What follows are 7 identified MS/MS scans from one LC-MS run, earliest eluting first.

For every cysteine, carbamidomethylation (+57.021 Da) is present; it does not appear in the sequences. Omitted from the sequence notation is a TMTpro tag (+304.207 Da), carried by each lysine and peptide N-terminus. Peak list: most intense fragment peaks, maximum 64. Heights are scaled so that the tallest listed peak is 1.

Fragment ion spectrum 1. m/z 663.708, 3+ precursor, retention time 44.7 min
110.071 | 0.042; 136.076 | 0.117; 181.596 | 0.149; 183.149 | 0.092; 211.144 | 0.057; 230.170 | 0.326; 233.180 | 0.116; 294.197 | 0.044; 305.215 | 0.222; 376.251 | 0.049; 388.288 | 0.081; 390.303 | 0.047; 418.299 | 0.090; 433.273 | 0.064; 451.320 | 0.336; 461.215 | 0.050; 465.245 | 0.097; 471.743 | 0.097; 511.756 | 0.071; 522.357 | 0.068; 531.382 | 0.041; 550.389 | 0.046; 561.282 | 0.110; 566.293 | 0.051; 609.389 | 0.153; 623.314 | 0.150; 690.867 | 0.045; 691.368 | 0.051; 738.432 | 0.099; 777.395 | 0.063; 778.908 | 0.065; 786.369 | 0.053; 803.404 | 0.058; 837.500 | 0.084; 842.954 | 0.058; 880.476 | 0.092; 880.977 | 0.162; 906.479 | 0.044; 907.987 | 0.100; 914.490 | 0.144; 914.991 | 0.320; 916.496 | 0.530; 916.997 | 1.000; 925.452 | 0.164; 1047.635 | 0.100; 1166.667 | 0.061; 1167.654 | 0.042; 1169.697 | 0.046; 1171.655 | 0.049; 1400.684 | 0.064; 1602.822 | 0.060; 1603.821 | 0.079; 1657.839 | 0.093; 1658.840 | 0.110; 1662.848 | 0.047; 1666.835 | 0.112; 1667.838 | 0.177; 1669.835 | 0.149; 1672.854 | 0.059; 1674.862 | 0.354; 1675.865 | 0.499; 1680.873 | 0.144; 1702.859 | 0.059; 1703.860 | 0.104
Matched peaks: 451.320 -> y1, 522.357 -> y2, 609.389 -> y3, 738.432 -> y4, 837.500 -> y5, 1047.635 -> y7, 465.245 -> b1, 566.293 -> b2, 623.314 -> b3, 471.743 -> b5++, 690.867 -> b9++, 925.452 -> b5-NH3, 511.756 -> b6-NH3++, 136.076 -> immonium Y, 305.215 -> cleaved tag, 691.368 -> b9++ iso1
Rank 1: CTGYRPIVESAK (confidence 99%)
Chemical formula: C75[13C]14H147N19[15N]4O25S
Explained intensity: 23%
Bonds covered: 9 of 11
Neutral mass: 1988.102 Da

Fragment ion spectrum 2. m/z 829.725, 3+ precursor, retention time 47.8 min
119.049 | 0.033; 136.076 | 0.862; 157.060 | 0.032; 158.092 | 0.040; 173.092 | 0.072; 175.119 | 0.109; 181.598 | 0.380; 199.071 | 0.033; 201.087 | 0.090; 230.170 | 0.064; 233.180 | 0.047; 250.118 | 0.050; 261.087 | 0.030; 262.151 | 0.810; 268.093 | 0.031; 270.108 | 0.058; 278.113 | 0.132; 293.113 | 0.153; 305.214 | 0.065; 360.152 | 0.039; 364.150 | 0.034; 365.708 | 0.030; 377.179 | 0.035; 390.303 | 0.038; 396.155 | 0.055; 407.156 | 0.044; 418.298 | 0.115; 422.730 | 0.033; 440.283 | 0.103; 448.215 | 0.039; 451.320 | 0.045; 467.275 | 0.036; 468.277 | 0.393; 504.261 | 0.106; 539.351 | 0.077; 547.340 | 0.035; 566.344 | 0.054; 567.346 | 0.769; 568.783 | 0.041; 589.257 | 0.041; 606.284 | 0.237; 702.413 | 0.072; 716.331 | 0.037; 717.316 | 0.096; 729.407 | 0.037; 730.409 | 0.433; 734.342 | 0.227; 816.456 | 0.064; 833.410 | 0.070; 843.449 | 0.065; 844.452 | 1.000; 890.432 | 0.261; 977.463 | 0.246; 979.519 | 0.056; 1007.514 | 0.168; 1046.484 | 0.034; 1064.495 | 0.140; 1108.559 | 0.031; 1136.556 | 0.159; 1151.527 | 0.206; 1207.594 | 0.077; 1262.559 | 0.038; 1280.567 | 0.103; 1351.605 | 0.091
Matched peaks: 175.119 -> y1, 262.151 -> y2, 377.179 -> y3, 448.215 -> y4, 606.284 -> y6, 734.342 -> y7, 833.410 -> y8, 890.432 -> y9, 977.463 -> y10, 1064.495 -> y11, 1151.527 -> y12, 1280.567 -> y13, 1351.605 -> y14, 468.277 -> b1, 567.346 -> b2, 730.409 -> b3, 844.452 -> b4, 1007.514 -> b5, 1136.556 -> b6, 1207.594 -> b7, 158.092 -> y1-NH3, 360.152 -> y3-NH3, 589.257 -> y6-NH3, 716.331 -> y7-H2O, 717.316 -> y7-NH3, 1046.484 -> y11-H2O, 1262.559 -> y13-H2O, 440.283 -> a1, 539.351 -> a2, 702.413 -> a3, 816.456 -> a4, 979.519 -> a5, 1108.559 -> a6, 173.092 -> int(TA), 201.087 -> int(EA), 250.118 -> int(YN-CO), 278.113 -> int(YN), 293.113 -> int(YE), 364.150 -> int(YEA), 407.156 -> int(NYE), 136.076 -> immonium Y, 305.214 -> cleaved tag
Rank 1: YVYNYEAESSSGVQGTADSR (confidence 99%)
Chemical formula: C100[13C]7H160N26[15N]2O40
Explained intensity: 85%
Bonds covered: 18 of 19
Neutral mass: 2486.153 Da

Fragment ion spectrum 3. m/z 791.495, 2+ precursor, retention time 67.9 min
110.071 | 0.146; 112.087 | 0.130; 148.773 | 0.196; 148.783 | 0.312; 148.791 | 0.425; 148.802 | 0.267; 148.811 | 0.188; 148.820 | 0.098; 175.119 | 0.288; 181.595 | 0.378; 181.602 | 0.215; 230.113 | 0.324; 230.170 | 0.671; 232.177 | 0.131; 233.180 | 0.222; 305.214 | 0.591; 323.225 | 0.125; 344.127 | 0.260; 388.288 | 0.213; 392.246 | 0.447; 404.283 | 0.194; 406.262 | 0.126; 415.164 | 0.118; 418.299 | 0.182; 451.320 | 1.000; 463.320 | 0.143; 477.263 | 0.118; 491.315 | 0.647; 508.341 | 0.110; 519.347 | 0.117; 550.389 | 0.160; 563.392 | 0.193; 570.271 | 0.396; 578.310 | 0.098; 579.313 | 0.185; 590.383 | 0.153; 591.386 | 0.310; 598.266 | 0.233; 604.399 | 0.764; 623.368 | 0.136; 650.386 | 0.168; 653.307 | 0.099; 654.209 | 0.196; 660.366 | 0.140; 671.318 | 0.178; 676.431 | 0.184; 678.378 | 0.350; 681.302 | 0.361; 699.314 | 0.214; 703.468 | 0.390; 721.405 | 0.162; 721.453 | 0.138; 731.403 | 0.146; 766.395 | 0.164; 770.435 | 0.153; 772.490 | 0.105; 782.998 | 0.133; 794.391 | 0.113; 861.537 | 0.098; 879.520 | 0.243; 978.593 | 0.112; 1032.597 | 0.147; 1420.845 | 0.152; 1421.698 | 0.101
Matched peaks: 451.320 -> y1, 550.389 -> y2, 721.453 -> y4, 879.520 -> y6, 978.593 -> y7, 392.246 -> b1, 491.315 -> b2, 604.399 -> b3, 703.468 -> b4, 861.537 -> b6, 1032.597 -> b8, 772.490 -> b5-H2O, 463.320 -> a2, 305.214 -> cleaved tag
Rank 1: SVLVSAGNVK (confidence 99%)
Chemical formula: C58[13C]14H126N14[15N]4O20
Explained intensity: 33%
Bonds covered: 7 of 9
Neutral mass: 1580.975 Da

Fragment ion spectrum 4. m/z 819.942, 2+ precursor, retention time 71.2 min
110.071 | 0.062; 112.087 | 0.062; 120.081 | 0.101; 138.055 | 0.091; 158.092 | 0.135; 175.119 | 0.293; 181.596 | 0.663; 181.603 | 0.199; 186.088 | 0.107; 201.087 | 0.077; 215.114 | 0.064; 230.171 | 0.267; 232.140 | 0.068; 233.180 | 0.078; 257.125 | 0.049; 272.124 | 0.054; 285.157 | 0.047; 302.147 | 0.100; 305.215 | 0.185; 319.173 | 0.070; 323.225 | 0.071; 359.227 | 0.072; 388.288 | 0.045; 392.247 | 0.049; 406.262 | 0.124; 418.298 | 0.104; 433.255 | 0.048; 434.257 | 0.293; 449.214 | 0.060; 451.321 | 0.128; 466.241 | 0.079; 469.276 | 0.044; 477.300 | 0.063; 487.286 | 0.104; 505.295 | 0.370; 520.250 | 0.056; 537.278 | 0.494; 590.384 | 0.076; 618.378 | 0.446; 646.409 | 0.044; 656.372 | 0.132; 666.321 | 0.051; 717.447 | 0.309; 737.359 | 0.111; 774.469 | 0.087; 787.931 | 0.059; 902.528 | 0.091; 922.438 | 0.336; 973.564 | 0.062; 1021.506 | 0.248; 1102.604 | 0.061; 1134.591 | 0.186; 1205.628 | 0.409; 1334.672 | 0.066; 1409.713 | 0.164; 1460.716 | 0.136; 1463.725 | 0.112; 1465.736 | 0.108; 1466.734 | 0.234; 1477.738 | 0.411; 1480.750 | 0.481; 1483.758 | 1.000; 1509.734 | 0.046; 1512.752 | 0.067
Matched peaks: 175.119 -> y1, 232.140 -> y2, 319.173 -> y3, 466.241 -> y4, 537.278 -> y5, 666.321 -> y6, 737.359 -> y7, 922.438 -> y9, 1021.506 -> y10, 1134.591 -> y11, 1205.628 -> y12, 434.257 -> b1, 505.295 -> b2, 618.378 -> b3, 717.447 -> b4, 774.469 -> b5, 902.528 -> b6, 973.564 -> b7, 1102.604 -> b8, 158.092 -> y1-NH3, 215.114 -> y2-NH3, 302.147 -> y3-NH3, 449.214 -> y4-NH3, 520.250 -> y5-NH3, 487.286 -> b2-H2O, 406.262 -> a1, 477.300 -> a2, 590.384 -> a3, 186.088 -> int(GQ), 201.087 -> int(AE), 257.125 -> int(GQA), 272.124 -> int(AEA), 285.157 -> int(VGQ), 112.087 -> immonium R-NH3, 120.081 -> immonium F, 305.215 -> cleaved tag
Rank 1: EALVGQAEAFSGR (confidence 99%)
Chemical formula: C65[13C]7H116N18[15N]2O23
Explained intensity: 53%
Bonds covered: 12 of 12
Neutral mass: 1637.869 Da

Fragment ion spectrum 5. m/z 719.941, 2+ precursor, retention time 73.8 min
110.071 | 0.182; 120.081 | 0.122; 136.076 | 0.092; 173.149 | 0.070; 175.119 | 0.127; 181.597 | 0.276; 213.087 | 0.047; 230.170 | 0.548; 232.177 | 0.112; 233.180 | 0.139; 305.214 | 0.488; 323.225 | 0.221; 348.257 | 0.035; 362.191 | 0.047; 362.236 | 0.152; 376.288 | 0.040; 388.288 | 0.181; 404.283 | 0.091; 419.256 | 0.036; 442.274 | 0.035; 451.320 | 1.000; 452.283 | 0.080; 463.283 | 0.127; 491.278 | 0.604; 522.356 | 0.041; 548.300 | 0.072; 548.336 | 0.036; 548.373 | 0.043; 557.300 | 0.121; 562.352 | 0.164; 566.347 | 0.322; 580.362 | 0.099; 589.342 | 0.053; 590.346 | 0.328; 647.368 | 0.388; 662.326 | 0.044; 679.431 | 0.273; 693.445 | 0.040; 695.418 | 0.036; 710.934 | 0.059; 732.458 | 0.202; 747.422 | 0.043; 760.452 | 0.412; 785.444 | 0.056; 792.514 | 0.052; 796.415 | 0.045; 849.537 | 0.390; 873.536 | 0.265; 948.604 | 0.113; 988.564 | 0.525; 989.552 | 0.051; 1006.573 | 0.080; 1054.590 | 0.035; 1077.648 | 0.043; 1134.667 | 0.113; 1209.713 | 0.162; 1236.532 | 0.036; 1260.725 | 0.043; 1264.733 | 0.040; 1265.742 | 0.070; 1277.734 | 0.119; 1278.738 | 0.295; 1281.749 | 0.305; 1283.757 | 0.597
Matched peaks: 451.320 -> y1, 566.347 -> y2, 679.431 -> y3, 792.514 -> y4, 849.537 -> y5, 948.604 -> y6, 1077.648 -> y7, 362.236 -> b1, 491.278 -> b2, 590.346 -> b3, 647.368 -> b4, 760.452 -> b5, 873.536 -> b6, 988.564 -> b7, 548.336 -> y2-H2O, 463.283 -> a2, 562.352 -> a3, 732.458 -> a5, 710.934 -> precursor-H2O++, 305.214 -> cleaved tag
Rank 1: GEVGLLDK (confidence 99%)
Chemical formula: C52[13C]14H113N11[15N]4O19
Explained intensity: 54%
Bonds covered: 7 of 7
Neutral mass: 1437.867 Da

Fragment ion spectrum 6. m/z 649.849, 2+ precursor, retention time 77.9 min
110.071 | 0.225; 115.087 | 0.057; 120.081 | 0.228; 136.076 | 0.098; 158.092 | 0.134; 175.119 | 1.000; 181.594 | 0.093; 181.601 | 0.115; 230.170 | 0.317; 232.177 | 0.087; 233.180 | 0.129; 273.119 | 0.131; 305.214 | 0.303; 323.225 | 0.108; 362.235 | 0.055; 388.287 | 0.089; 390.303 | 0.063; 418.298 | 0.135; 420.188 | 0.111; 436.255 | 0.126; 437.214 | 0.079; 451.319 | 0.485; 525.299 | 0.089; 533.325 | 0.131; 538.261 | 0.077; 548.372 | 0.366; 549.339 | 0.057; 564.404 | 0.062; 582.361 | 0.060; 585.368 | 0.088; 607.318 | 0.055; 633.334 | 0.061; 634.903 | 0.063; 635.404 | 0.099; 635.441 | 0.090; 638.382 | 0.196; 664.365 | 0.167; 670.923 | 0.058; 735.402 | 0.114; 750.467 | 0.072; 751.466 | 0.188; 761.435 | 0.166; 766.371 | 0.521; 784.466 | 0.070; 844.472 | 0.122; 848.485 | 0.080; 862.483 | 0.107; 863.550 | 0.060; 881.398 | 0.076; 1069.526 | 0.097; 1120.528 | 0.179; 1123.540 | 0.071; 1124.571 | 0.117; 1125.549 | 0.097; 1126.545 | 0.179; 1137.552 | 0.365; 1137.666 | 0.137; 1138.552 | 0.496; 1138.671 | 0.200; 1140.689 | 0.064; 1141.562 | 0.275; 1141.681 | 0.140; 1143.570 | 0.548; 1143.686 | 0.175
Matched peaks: 175.119 -> y1, 437.214 -> y3, 538.261 -> y4, 766.371 -> y6, 881.398 -> y7, 418.298 -> b1, 533.325 -> b2, 761.435 -> b4, 862.483 -> b5, 1124.571 -> b7, 158.092 -> y1-NH3, 273.119 -> y2-NH3, 420.188 -> y3-NH3, 633.334 -> y5-H2O, 844.472 -> b5-H2O, 390.303 -> a1, 120.081 -> immonium F, 305.214 -> cleaved tag
Rank 1: IDDLTFDR (confidence 98%)
Chemical formula: C51[13C]7H92N12[15N]2O19
Explained intensity: 34%
Bonds covered: 5 of 7
Neutral mass: 1297.683 Da

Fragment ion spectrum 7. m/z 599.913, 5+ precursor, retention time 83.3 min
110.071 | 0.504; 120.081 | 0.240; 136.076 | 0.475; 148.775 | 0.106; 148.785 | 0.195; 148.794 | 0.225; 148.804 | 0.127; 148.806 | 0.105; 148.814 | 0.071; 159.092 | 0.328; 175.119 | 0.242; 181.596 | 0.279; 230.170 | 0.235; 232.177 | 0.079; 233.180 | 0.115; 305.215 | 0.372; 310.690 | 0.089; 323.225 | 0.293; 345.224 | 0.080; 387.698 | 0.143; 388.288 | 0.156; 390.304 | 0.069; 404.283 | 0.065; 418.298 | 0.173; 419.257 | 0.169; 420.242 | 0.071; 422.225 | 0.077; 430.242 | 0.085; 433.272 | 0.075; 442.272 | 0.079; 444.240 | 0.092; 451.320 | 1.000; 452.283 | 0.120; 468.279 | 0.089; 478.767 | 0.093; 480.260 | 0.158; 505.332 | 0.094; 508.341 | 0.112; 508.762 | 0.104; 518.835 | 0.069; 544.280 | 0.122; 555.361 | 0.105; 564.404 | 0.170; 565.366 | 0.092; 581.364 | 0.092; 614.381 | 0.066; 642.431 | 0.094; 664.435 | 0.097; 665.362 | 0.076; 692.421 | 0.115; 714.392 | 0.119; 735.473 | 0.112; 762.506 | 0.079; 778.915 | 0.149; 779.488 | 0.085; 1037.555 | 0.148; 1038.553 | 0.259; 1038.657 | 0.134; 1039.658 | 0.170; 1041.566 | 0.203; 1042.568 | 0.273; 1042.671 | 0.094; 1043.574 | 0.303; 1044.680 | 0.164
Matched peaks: 175.119 -> y1, 345.224 -> y3, 642.431 -> y6, 779.488 -> y7, 442.272 -> b1, 387.698 -> b4++, 444.240 -> b5++, 508.762 -> b6++, 544.280 -> b7++, 110.071 -> immonium H, 136.076 -> immonium Y, 305.215 -> cleaved tag
Rank 1: HAM[+15.9949]NLEAVNTYEGTHDIHALILGR (confidence 90%)
Chemical formula: C124[13C]7H208N36[15N]2O40S
Explained intensity: 23%
Bonds covered: 9 of 23
Neutral mass: 2994.529 Da

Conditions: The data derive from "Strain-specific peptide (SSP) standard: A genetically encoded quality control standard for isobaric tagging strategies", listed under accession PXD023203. The sample originates from Mus musculus. Mouse liver proteins digested with trypsin, peptides labelled with TMTpro 16-plex, pooled 1:1 across channels, C18 SPE; Orbitrap Eclipse LC-MS with hrMS2, SPS-MS3 or RTS-MS3 acquisition, with or without FAIMS. Recorded for this sample: material: liver; mixed channels: liver from 8 mouse strains (129S1/SvImJ, A/J, C57BL/6J, CAST/EiJ, NOD/ShiLtJ, NZO/HlLtJ, PWK/PhJ, WSB/EiJ). Proteins were digested with trypsin. Acquisition details: instrument Orbitrap Eclipse, fragmentation HCD.